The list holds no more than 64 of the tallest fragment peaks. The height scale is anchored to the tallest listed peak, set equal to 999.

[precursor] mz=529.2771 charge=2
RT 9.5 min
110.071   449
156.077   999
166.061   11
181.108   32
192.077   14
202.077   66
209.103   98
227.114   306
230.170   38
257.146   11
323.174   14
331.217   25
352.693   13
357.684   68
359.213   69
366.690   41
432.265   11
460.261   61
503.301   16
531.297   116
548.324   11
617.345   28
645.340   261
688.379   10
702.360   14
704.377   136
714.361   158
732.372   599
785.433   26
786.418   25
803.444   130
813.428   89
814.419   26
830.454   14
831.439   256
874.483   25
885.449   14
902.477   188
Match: [+229.1629]-ETANSVAH
Estimated confidence: almost certain, 99%
Mods: a TMT 6/10/11-plex tag on the N-terminus; Molecular formula: C41[13C]4H73N12[15N]O16; Calculated mass: 1056.5403 Da; Error: -0.6 ppm; Cleavages seen: 7 of 7; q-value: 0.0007; Precursor neutral mass: 1056.540 Da; Peptide ends: one end was not made by the enzyme
Ions assigned:
110.071   449 immonium H
156.077   999 y1
166.061   11 unassigned
181.108   32 unassigned
192.077   14 unassigned
202.077   66 unassigned
209.103   98 y2-H2O
227.114   306 y2
230.170   38 cleaved tag
257.146   11 unassigned
323.174   14 unassigned
331.217   25 a1
352.693   13 unassigned
357.684   68 unassigned
359.213   69 b1
366.690   41 unassigned
432.265   11 a2
460.261   61 b2
503.301   16 a3
531.297   116 b3
548.324   11 unassigned
617.345   28 a4
645.340   261 b4
688.379   10 unassigned
702.360   14 unassigned
704.377   136 a5
714.361   158 b5-H2O
732.372   599 b5
785.433   26 unassigned
786.418   25 unassigned
803.444   130 a6
813.428   89 b6-H2O
814.419   26 b6-NH3
830.454   14 unassigned
831.439   256 b6
874.483   25 a7
885.449   14 b7-NH3
902.477   188 b7

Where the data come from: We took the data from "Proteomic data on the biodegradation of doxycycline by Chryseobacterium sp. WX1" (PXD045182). The sample was prepared from Chryseobacterium sp. P567. Peptides were generated by digestion with trypsin. Fragmentation by HCD; spectra measured on Orbitrap Exploris 480.